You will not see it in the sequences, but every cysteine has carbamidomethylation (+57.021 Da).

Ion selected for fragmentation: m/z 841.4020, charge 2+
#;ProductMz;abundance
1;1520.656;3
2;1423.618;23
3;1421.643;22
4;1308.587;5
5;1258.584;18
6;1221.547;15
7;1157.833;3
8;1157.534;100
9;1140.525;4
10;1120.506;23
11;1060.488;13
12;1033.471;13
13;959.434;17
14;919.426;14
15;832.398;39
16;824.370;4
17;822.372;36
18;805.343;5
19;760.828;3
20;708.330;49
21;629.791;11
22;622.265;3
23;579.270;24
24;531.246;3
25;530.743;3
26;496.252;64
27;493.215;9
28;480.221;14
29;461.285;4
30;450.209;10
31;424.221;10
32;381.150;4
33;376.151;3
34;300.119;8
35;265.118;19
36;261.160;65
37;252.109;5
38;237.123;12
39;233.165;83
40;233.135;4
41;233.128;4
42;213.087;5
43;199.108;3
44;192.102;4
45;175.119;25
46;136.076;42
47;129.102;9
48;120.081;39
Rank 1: FIYTPTHNPDGTYR [very high]
Elemental formula: C77H108N20O23
Calculated monoisotopic mass: 1680.7896 Da
Explained intensity: 82%
Precursor neutral mass: 1680.789 Da
Assigned peaks: 175.119 -> y1 | 496.252 -> y4 | 708.330 -> y6 | 822.372 -> y7 | 959.434 -> y8 | 480.221 -> y8^2 | 1060.488 -> y9 | 530.743 -> y9^2 | 1157.534 -> y10 | 579.270 -> y10^2 | 1258.584 -> y11 | 629.791 -> y11^2 | 1421.643 -> y12 | 261.160 -> b2 | 424.221 -> b3 | 805.343 -> y7-NH3 | 233.165 -> a2 | 832.398 -> prec-H2O^2 | 199.108 -> internal-TP | 213.087 -> internal-PD | 237.123 -> internal-YT-CO | 252.109 -> internal-HN | 265.118 -> internal-YT | 450.209 -> internal-PTHN | 120.081 -> immonium F | 136.076 -> immonium Y | 531.246 -> y9^2 iso1
Another precursor seems to contribute: YPDSTSNSPLECASR, charge 2, m/z 842.37; its peaks: 376.151 -> b3 | 493.215 -> y4 | 622.265 -> y5 | 919.426 -> y8 | 1033.471 -> y9 | 1120.506 -> y10 | 1221.547 -> y11 | 1308.587 -> y12 | 1423.618 -> y13 | 1520.656 -> y14

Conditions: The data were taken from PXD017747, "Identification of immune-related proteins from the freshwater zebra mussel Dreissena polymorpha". Species: Dreissena polymorpha. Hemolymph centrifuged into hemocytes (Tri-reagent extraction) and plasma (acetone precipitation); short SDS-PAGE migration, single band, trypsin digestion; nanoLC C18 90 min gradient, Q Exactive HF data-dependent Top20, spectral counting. Protease: trypsin. These spectra were measured on Q Exactive HF.